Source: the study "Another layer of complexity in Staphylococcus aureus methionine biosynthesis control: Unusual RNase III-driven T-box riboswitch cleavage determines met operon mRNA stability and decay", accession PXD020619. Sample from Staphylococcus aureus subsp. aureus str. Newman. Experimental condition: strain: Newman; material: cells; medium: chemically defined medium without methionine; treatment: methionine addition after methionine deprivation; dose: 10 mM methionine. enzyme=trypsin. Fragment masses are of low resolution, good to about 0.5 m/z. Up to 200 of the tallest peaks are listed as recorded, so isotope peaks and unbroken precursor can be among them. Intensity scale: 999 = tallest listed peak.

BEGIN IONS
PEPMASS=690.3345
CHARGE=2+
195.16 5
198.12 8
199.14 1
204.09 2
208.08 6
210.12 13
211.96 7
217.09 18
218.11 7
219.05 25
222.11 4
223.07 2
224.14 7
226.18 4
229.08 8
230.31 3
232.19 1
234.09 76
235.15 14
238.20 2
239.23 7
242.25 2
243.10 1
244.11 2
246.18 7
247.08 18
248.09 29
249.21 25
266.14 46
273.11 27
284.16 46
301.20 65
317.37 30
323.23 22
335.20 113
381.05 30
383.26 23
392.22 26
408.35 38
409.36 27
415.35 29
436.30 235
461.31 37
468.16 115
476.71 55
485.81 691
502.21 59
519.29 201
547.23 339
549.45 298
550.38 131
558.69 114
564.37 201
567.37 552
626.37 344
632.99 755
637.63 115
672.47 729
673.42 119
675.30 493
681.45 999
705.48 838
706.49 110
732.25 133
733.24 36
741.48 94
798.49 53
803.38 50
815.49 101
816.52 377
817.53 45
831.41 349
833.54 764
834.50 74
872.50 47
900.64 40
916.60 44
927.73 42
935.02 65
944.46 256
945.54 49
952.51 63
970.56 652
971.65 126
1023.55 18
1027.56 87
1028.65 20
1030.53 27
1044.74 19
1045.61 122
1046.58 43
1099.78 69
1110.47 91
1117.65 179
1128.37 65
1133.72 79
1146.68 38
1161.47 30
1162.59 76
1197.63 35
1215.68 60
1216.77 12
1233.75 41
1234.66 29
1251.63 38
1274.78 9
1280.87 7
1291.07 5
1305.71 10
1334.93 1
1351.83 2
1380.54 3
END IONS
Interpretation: DMYHQGVLTTSK
Assignment confidence: 0.99
Modified residues: none
Mass error: -0.5 ppm
Backbone bonds with an ion: 11 of 11
Source protein: S1 RNA binding domain protein (NWMN_1969, A0A0H3KHW5)
Position in protein: 181-192
Taxon: Staphylococcus aureus
Neutral mass: 1378.654 Da
Ion assignments:
y2 234.09
y3 335.20
y4 436.30
y5 549.45
y7 705.48
y8 833.54
y9 970.56
y9^2+ 485.81
y10 1133.72
y10^2+ 567.37
y11^2+ 632.99
b4 547.23
b5 675.30
b6 732.25
b7 831.41
b8 944.46
b9 1045.61
b10 1146.68
b11 1233.75
y8-H2O 815.49
y8-NH3 816.52
y9-H2O 952.51
b3-H2O 392.22
b9-H2O 1027.56
b11-H2O 1215.68
a2 219.05
a4 519.29
a7 803.38
p-H2O^2+ 681.45
y5 isotope 550.38
y7 isotope 706.49
b6 isotope 733.24
y8-NH3 isotope 817.53
y8 isotope 834.50
b8 isotope 945.54
y9 isotope 971.65
b9-H2O isotope 1028.65
b9 isotope 1046.58
b11-H2O isotope 1216.77
b11 isotope 1234.66